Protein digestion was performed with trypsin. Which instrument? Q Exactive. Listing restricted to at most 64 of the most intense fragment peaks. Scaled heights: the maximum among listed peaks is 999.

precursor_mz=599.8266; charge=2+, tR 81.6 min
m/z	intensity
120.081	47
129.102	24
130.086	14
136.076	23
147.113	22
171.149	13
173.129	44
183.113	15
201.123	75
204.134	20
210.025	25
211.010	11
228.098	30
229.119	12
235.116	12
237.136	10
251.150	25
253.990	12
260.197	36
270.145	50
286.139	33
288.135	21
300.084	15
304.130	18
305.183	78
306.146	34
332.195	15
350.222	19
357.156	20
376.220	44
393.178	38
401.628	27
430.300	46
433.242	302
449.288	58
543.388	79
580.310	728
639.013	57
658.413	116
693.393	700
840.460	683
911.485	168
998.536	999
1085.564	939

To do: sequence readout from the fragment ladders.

The 2+ precursor at m/z 599.8266 corresponds to a neutral mass of 1197.639 Da.

y ions: C-terminus first, starting mass water plus a proton (19.018):
y1 147.113: +128.095 = K
y2 204.134: +57.021 = G
y3 305.183: +101.049 = T
y4 376.220: +71.037 = A
y5 433.242: +57.022 = G
y6 580.310: +147.068 = F
y7 693.393: +113.083 = L/I
y8 840.460: +147.067 = F
y10 998.536: +158.076 = a mass that would fit A + S, or G + T
y11 1085.564: +87.028 = S
Taking the last y ion from MH+ leaves 113.08 = L/I

The steps fix LS<gap 158.076>FLFGATGK, where a mass stands for residues that they leave open. Read L as L or I.

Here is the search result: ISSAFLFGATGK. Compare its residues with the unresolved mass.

158.076 Da is SA, whose residues add up to 158.069.
Its calculated mass is 1197.639 Da, and the precursor gives 1197.639.

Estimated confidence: very strong, 99%
Assignments:
m/z 998.536: y10
m/z 1085.564: y11
m/z 580.310: y6
m/z 693.393: y7
m/z 840.460: y8
m/z 433.242: y5
m/z 305.183: y3
m/z 201.123: b2
m/z 270.145: b3-H2O
m/z 120.081: imm(F)
m/z 173.129: a2
m/z 376.220: y4
m/z 393.178: internal SSAF
m/z 306.146: internal SAF
m/z 129.102: y1-H2O
m/z 147.113: y1
m/z 288.135: internal SAF-H2O
m/z 204.134: y2
m/z 332.195: internal AFL
m/z 183.113: b2-H2O
m/z 130.086: y1-NH3